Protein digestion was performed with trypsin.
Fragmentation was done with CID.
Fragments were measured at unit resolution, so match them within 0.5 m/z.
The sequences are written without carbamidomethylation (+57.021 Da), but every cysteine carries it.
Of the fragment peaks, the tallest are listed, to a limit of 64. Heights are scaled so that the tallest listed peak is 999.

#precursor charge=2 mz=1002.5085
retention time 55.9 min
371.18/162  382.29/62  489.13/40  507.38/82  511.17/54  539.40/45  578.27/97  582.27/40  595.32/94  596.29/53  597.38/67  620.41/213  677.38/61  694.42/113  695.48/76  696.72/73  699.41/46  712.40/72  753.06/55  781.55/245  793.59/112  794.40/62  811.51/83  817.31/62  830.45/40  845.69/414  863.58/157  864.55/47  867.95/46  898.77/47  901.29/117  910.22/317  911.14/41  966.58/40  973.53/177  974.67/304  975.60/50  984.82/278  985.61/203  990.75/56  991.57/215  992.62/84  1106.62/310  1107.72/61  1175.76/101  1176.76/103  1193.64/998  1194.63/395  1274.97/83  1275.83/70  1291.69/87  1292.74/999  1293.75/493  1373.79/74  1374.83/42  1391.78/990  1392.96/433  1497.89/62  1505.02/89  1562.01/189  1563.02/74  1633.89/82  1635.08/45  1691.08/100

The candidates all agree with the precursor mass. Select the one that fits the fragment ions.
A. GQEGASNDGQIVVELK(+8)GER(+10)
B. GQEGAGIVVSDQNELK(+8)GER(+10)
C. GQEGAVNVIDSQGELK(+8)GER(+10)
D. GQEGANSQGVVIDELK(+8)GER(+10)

B fits best. Count the b and y ions that match: 13 for A, 25 for B, 13 for C and 14 for D.

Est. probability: 99%
Peak assignments: {"y3": 371.18, "y4": 507.38, "b7-H2O": 595.32, "y10++": 597.38, "y5": 620.41, "b8-H2O": 694.42, "b8": 712.40, "y13++": 753.06, "y14++": 781.55, "b9-H2O": 793.59, "b9": 811.51, "y16++": 845.69, "y7": 863.58, "y7 isotope": 864.55, "y17++": 910.22, "y8-H2O": 973.53, "y8": 991.57, "y8 isotope": 992.62, "y9": 1106.62, "y9 isotope": 1107.72, "y10": 1193.64, "y10 isotope": 1194.63, "y11": 1292.74, "y11 isotope": 1293.75, "y12-H2O": 1373.79, "y12": 1391.78, "y12 isotope": 1392.96, "b15": 1497.89, "y13": 1505.02, "y14": 1562.01, "y14 isotope": 1563.02, "b16": 1633.89, "b16 isotope": 1635.08, "b17": 1691.08}